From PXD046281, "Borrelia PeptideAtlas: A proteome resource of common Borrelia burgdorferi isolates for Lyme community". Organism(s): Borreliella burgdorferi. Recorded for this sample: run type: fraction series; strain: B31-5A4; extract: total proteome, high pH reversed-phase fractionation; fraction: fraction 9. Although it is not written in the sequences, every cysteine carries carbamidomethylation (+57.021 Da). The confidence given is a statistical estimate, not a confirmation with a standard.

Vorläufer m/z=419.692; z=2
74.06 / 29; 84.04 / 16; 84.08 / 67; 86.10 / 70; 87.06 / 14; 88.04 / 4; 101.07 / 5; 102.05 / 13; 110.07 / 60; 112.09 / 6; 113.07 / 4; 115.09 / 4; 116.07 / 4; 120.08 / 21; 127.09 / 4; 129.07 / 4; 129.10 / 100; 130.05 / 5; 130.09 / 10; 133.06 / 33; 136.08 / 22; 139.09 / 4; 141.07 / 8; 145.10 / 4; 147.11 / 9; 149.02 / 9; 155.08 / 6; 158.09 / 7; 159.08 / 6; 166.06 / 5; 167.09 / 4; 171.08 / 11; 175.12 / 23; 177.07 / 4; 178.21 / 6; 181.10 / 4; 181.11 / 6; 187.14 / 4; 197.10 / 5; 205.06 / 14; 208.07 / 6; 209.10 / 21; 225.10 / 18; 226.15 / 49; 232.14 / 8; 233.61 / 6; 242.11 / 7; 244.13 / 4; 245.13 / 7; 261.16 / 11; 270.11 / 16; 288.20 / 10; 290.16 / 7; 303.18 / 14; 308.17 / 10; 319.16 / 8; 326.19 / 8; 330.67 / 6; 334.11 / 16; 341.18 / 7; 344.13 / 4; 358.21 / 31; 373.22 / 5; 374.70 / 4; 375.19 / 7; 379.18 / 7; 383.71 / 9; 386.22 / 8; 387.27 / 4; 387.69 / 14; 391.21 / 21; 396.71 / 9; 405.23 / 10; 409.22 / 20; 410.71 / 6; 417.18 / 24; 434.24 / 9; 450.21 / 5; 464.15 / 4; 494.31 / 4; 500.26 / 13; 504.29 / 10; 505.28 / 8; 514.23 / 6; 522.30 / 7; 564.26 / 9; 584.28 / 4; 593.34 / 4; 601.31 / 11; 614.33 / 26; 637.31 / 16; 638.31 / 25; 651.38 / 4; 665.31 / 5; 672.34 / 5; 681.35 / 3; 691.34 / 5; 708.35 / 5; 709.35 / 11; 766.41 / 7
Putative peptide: no peptide assigned
Precursor neutral mass: 837.369 Da